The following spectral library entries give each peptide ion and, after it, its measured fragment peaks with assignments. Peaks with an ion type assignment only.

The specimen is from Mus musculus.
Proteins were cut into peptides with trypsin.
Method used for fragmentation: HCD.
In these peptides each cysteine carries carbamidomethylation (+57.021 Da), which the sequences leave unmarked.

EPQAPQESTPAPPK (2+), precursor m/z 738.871
129.103	6 (y1-H2O)
130.087	2 (y1-NH3)
147.113	4 (y1)
172.108	3 (internal QA-CO)
198.124	2 (internal PQ-CO)
199.108	4 (a2)
200.103	5 (internal QA)
209.092	6 (b2-H2O)
226.119	10 (internal PQ)
227.101	2 (b2)
244.166	10 (y2)
297.156	4 (internal PQA)
323.208	3 (y3-H2O)
337.151	100 (b3-H2O)
341.219	41 (y3)
355.162	13 (b3)
408.187	15 (b4-H2O)
426.199	4 (b4)
509.308	14 (y5)
517.764	3 (y10-NH3 2+)
522.271	2 (internal PQAPQ)
523.255	2 (b5)
526.276	23 (y10 2+)
561.800	3 (y11 2+)
610.355	3 (y6)
616.816	2 (y12-H2O 2+)
674.341	5 (y13 2+)
697.386	9 (y7)
730.363	3 (p-NH3 2+)
762.340	2 (b7-H2O)
826.432	9 (y8)
937.455	2 (y9-NH3)
954.477	5 (y9)
1033.522	3 (y10-H2O)
1034.506	2 (y10-NH3)
1051.543	72 (y10)
1122.570	10 (y11)
1233.607	2 (y12-NH3)
ID confidence: very strong